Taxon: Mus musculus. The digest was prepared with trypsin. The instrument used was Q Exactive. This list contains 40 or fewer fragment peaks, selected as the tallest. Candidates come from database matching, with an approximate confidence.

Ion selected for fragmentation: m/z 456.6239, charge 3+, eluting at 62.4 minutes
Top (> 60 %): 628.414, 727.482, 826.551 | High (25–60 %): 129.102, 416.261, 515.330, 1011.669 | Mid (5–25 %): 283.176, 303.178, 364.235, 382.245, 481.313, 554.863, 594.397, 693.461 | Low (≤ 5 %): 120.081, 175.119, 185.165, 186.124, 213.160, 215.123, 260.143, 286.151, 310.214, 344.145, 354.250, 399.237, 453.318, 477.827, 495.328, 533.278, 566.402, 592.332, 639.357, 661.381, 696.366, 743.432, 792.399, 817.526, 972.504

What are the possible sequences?
MKPGKVVLVLAGR [confident]

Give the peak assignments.
175.12 (y1), 303.18 (y3), 416.26 (y4), 515.33 (y5), 628.41 (y6), 727.48 (y7), 826.55 (y8), 477.83 (y9^2), 1011.67 (y10), 554.86 (y11^2), 260.14 (b2), 286.15 (y3-NH3), 399.24 (y4-NH3), 185.17 (int VL-CO), 186.12 (int GK), 213.16 (int VL), 283.18 (int KPG), 382.25 (int PGKV), 481.31 (int PGKVV), 594.40 (int PGKVVL)

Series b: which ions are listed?
b2.

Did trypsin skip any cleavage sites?
After K5; 1 in total.

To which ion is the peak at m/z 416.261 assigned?
The identity of the m/z 416.261 peak is y4: the last 4 residues (LAGR), charge 1+.